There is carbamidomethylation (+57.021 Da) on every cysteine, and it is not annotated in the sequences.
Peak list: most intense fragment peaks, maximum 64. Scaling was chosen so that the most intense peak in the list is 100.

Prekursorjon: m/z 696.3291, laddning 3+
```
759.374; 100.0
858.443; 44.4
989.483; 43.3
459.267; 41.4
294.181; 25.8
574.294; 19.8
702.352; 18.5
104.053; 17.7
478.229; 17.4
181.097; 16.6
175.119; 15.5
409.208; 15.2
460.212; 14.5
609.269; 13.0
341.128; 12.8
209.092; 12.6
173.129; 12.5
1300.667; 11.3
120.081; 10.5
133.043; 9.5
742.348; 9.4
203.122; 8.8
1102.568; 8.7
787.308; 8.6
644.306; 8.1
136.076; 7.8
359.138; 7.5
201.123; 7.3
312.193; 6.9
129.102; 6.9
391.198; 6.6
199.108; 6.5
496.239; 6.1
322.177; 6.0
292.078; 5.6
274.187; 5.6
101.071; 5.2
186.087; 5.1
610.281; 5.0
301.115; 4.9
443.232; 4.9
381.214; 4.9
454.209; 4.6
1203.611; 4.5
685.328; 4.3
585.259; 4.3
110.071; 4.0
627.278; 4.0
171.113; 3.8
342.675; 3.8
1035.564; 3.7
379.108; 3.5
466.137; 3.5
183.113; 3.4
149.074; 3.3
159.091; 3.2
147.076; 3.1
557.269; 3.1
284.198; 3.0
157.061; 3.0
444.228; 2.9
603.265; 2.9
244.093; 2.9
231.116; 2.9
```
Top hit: [Gln->pyro-Glu]-QPLSSMCPTIMVGQDGQVR
Confidence in the match: 0.99
Mass error: +0.4 ppm
Share of listed intensity explained: 86%
Precursor neutral mass: 2085.965 Da
Order not fixed by the main ion series: Q1-P2, G16-Q17
Peak labels: 101.07 [Q immonium], 104.05 [M immonium], 133.04 [C(cam) immonium], 171.11 [internal PT-CO], 173.13 [internal LS-CO], 175.12 [y1], 181.10 [a2], 183.11 [internal LS-H2O], 186.09 [internal GQ], 199.11 [internal PT], 201.12 [internal LS], 203.12 [internal MV-CO], 209.09 [b2], 231.12 [internal MV], 244.09 [internal QD], 274.19 [y2], 292.08 [internal MC], 294.18 [a3], 301.12 [internal GQD], 312.19 [internal PTI], 322.18 [b3], 341.13 [internal CPT-H2O], 342.68 [y6-H2O(2+)], 359.14 [internal CPT], 379.11 [internal SMC], 381.21 [a4], 391.20 [b4-H2O], 409.21 [b4], 443.23 [internal PTIM], 459.27 [y4], 478.23 [b5-H2O], 496.24 [b5], 557.27 [y5-NH3], 574.29 [y5], 609.27 [b6-H2O], 627.28 [b6], 685.33 [y6-NH3], 702.35 [y6], 742.35 [y7-NH3], 759.37 [y7], 787.31 [b7], 858.44 [y8], 989.48 [y9], 1102.57 [y10], 1203.61 [y11], 1300.67 [y12]

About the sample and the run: The sample is from Homo sapiens. Conditions of this sample: material: kidney tissue; method: LC-MS/MS, Q Exactive HF. The sample was digested using trypsin. Fragmentation was done with HCD.